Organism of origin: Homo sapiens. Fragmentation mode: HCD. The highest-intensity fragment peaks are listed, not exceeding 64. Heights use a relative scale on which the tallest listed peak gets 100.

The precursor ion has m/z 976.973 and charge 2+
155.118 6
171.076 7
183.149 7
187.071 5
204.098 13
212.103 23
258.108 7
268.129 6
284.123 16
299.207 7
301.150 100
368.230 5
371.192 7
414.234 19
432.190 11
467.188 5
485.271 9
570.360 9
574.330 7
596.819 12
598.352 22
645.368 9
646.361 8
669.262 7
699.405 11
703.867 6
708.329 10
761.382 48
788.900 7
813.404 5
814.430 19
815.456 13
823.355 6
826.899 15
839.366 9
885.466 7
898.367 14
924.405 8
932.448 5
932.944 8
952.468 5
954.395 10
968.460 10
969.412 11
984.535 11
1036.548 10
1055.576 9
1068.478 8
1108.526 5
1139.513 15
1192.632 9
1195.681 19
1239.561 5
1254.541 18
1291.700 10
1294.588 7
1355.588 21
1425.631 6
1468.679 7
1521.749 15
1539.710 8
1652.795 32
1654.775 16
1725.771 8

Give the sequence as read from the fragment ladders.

The precursor at m/z 976.973 with charge 2+ has a neutral mass of 1951.931 Da.

y series | from C-terminus | start H2O + H+ (19.018):
y2 204.098: +185.080 = a gap consistent with A + N, or G + Q
y3 301.150: +97.052 = P
y4 432.190: +131.040 = M
y? 898.367: +466.177 = an unread stretch
y? 969.412: +71.045 = A
y? 1068.478: +99.066 = V
y? 1139.513: +71.035 = A
y? 1254.541: +115.028 = a mass that would fit D
y? 1355.588: +101.047 = T
y? 1468.679: +113.091 = L/I
y? 1539.710: +71.031 = A
y? 1725.771: +186.061 = a gap consistent with W, or A + D, or E + G
From the last y ion to the intact peptide (MH+): 227.17 = a gap consistent with K + V

b ions in order from the N-terminus, measured from a proton (1.007):
b? 299.207: +298.200 = an unread stretch
b? 414.234: +115.027 = D
b? 485.271: +71.037 = A
b? 598.352: +113.081 = L/I
b? 699.405: +101.053 = T
b? 814.430: +115.025 = a mass that would fit D
b? 885.466: +71.036 = A
b? 984.535: +99.069 = V
b? 1055.576: +71.041 = A
b? 1192.632: +137.056 = H
b? 1291.700: +99.068 = V
b? 1521.749: +230.049 = a mass that would fit D + D
b? 1652.795: +131.046 = M
MH+ - H2O - last b ion: 282.13 = an unread stretch

Across the two ladders, b 299.207 to the complement of y 1725.771: 71.03 = A

Combined: [227.17]ADALT[115.025]AVAHV[230.049]MP[185.080]. These steps give only the mass of each gap. Read L as L or I.

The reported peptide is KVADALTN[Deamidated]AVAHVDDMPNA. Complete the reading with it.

The gap of 227.17 is KV, calculated 227.163.
The gap of 115.025 is N[Deamidated], calculated 115.027.
The gap of 230.049 is DD, calculated 230.054.
The gap of 185.080 is NA, calculated 185.080.
Whole peptide: calculated 1951.931 Da, measured 1951.931.

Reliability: 99%
Fragment matches: y2-NH3 at 187.07, y2 at 204.10, int(PN) at 212.10, int(ADA) at 258.11, y3-NH3 at 284.12, b3 at 299.21, y3 at 301.15, int(ADAL) at 371.19, b4 at 414.23, y4 at 432.19, int(HVDD) at 467.19, b5 at 485.27, a6 at 570.36, b12++ at 596.82, b6 at 598.35, b7 at 699.41, b14++ at 703.87, b15++ at 761.38, b8 at 814.43, b16++ at 826.90, b9 at 885.47, y8 at 898.37, b18++ at 932.45, b18++ 13C at 932.94, precursor-NH3++ at 968.46, y9 at 969.41, b10 at 984.54, b11 at 1055.58, y10 at 1068.48, y11 at 1139.51, b12 at 1192.63, y12 at 1254.54, b13 at 1291.70, y13 at 1355.59, y14 at 1468.68, b15 at 1521.75, y15 at 1539.71, b16 at 1652.80, y17 at 1725.77